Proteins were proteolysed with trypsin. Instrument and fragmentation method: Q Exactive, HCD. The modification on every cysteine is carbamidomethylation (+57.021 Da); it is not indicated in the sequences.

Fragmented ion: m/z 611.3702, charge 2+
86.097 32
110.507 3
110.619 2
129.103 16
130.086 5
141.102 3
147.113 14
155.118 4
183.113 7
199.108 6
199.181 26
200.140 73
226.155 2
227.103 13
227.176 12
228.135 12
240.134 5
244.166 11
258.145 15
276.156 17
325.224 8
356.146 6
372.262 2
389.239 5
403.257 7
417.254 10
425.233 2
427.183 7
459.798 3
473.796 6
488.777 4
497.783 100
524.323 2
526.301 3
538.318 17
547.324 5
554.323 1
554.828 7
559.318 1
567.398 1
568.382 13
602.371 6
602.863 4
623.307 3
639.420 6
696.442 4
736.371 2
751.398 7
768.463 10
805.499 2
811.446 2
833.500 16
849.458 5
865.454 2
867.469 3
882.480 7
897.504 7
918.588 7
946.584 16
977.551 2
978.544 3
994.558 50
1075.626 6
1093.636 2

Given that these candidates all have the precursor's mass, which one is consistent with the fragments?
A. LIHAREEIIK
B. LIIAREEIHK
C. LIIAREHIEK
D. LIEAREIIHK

C - LIIAREHIEK. b and y ions with a match: 7 for A, 10 for B, 16 for C and 5 for D.

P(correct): 0.99
Fragment annotation: [(86.097, "imm(L/I)"), (129.103, "y1-H2O"), (130.086, "y1-NH3"), (147.113, "y1"), (199.181, "a2"), (227.176, "b2"), (258.145, "y2-H2O"), (276.156, "y2"), (389.239, "y3"), (417.254, "b7++"), (473.796, "b8++"), (526.301, "y4"), (538.318, "b9++"), (554.828, "y9++"), (567.398, "b5"), (696.442, "b6"), (811.446, "y6"), (833.500, "b7"), (865.454, "y7-NH3"), (882.480, "y7"), (918.588, "a8"), (946.584, "b8"), (977.551, "y8-H2O"), (978.544, "y8-NH3"), (1075.626, "b9")]
Likely interfering peptide: NIPEEAPVKPK, 2+, precursor 611.35. Ions: b2 228.135, y2 244.166, y3 372.262, y5 568.382, y6 639.420, y7 768.463, y8 897.504, y9 994.558